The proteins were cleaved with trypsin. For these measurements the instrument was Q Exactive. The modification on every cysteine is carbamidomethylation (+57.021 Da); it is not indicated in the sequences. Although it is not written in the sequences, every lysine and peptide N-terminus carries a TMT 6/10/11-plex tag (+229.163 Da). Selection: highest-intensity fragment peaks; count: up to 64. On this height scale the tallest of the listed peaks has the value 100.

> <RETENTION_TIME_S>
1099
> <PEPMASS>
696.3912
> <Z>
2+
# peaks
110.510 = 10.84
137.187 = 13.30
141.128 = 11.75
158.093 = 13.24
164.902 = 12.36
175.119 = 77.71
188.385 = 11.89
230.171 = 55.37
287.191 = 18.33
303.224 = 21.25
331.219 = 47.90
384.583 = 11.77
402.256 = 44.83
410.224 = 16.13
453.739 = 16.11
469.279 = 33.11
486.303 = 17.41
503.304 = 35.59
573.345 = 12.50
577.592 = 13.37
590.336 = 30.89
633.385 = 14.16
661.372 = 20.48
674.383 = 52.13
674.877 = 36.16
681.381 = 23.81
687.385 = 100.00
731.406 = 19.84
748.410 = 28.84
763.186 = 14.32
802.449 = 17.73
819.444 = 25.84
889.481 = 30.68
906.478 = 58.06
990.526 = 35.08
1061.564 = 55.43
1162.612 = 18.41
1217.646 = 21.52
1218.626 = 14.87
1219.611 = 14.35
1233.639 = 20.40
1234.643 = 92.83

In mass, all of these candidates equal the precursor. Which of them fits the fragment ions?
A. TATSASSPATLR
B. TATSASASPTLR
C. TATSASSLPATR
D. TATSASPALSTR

B. The b and y ion matches total 13 for A, 17 for B, 13 for C and 13 for D.

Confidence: 0.99
Fragment annotation:
mz,ion
158.093,y1-NH3
175.119,y1
230.171,tag ion
303.224,a1
331.219,b1
402.256,b2
469.279,y4-NH3
486.303,y4
503.304,b3
573.345,y5
590.336,b4
661.372,b5
687.385,parent-H2O++
731.406,y7
748.410,b6
802.449,y8
819.444,b7
889.481,y9
906.478,b8
990.526,y10
1061.564,y11
1217.646,b11